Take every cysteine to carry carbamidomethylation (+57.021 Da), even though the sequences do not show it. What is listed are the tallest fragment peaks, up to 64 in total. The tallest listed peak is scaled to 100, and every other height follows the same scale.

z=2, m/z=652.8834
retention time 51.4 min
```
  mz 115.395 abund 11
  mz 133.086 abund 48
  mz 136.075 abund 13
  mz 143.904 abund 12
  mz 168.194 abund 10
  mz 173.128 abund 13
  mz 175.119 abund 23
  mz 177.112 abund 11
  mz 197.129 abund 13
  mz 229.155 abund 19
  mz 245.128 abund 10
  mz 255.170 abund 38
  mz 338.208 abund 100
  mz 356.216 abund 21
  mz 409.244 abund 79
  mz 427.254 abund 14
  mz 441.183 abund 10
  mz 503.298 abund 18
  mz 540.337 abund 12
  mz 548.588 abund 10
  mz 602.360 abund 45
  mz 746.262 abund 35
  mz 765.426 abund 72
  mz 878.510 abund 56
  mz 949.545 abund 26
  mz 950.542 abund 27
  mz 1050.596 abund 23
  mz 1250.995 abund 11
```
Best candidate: (+27.99)-ILTALYVQSLR (confidence 0.90)
Modifications: formylation on the N-terminus | Calculated monoisotopic mass: 1303.7500 Da | Error: +1.7 ppm | Bond coverage: 7 of 10 | Neutral mass: 1303.752 Da | Residues the ladder does not order: I1-L2, Q8-L10
Fragment ions:
m/z 338.208: b3-H2O
m/z 409.244: b4-H2O
m/z 765.426: y6
m/z 878.510: y7
m/z 602.360: y5
m/z 255.170: b2
m/z 950.542: y8 isotope
m/z 949.545: y8
m/z 1050.596: y9
m/z 175.119: y1
m/z 356.216: b3
m/z 503.298: y4
m/z 427.254: b4
m/z 136.075: Y immonium
m/z 540.337: b5

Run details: Organism of origin: Toxoplasma gondii RH. Sample details: strain: RH TIR1; material: tachyzoites grown in human foreskin fibroblasts; genotype: parental (RHTIR1); treatment: no auxin (IAA); time: 48 h post-infection; extract: anti-HA immunoprecipitate. Proteins were subjected to digestion with trypsin. Spectra were recorded on Q Exactive HF using HCD fragmentation.